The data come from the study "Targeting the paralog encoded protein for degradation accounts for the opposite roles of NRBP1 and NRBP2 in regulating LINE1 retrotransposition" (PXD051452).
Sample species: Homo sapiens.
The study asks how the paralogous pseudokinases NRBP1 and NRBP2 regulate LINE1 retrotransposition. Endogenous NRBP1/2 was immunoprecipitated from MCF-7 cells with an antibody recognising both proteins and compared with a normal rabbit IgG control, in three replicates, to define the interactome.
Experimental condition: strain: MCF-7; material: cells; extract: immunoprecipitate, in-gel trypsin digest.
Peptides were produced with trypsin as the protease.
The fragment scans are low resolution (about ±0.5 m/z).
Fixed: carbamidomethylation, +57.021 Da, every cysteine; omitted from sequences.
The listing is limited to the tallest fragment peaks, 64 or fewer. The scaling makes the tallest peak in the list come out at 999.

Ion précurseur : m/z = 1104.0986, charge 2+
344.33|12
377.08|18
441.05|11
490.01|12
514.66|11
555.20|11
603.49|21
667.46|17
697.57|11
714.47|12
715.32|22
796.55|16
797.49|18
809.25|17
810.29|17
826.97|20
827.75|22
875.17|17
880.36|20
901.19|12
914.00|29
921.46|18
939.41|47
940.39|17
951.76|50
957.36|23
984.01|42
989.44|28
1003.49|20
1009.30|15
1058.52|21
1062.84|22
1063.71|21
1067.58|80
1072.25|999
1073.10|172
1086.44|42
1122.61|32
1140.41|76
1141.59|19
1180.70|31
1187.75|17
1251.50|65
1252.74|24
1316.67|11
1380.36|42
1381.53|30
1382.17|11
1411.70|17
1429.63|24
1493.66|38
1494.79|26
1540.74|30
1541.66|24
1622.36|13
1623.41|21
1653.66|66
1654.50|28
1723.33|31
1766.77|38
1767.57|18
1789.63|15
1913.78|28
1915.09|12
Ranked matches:
* LQLETEIEALKE(me)ELLFM(ox)K (0.80)
* LQLETEIEALKEE(me)LLFM(ox)K (0.05)
The doubt is over which residue is modified.
Taxon: Homo sapiens
What each peak is (best match): 441.05 -> y3; 1067.58 -> y8; 1493.66 -> y12; 1140.41 -> b10; 1540.74 -> b13; 1653.66 -> b14; 1766.77 -> b15; 1913.78 -> b16; 957.36 -> b16^2; 1122.61 -> b10-18; 1141.59 -> b10 isotope; 1494.79 -> y12 isotope; 1541.66 -> b13 isotope; 1654.50 -> b14 isotope; 1767.57 -> b15 isotope